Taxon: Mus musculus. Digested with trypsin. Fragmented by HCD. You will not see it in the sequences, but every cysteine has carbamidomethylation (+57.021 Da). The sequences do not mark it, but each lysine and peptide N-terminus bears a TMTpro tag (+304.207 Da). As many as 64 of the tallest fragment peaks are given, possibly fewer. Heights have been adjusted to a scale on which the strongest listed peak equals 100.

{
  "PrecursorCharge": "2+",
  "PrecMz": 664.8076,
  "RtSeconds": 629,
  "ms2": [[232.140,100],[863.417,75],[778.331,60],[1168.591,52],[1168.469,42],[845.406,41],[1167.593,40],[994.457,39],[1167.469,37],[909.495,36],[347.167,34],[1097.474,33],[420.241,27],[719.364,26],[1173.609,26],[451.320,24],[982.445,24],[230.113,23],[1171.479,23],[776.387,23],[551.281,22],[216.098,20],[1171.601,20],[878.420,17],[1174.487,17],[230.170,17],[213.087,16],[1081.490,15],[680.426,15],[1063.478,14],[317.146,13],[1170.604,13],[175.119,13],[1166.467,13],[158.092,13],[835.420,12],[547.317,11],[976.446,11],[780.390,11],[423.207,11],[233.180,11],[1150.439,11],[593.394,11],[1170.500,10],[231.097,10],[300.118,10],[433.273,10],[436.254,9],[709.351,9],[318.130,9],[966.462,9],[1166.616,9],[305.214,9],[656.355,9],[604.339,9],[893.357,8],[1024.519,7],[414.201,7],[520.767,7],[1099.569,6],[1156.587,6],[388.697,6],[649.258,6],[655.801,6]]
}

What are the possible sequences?
MDGTASDDGR (confident)

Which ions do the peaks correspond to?
175.12 = y1 +R, 232.14 = y2 +G, 347.17 = y3 +D, 778.33 = y8, 893.36 = y9 +D, 436.25 = b1 +M, 551.28 = b2 +D, 709.35 = b4 +GT, 780.39 = b5 +A, 982.45 = b7 +SD, 1097.47 = b8 +D, 158.09 = y1-NH3, 655.80 = precursor-H2O++, 230.11 = int(GTA), 317.15 = int(GTAS), 305.21 = intact tag

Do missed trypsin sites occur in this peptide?
No missed cleavages.

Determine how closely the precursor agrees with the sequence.
Error +0.6 ppm vs. calculated m/z 664.8072.

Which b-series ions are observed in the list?
b1, b2, b4, b5, b7 and b8.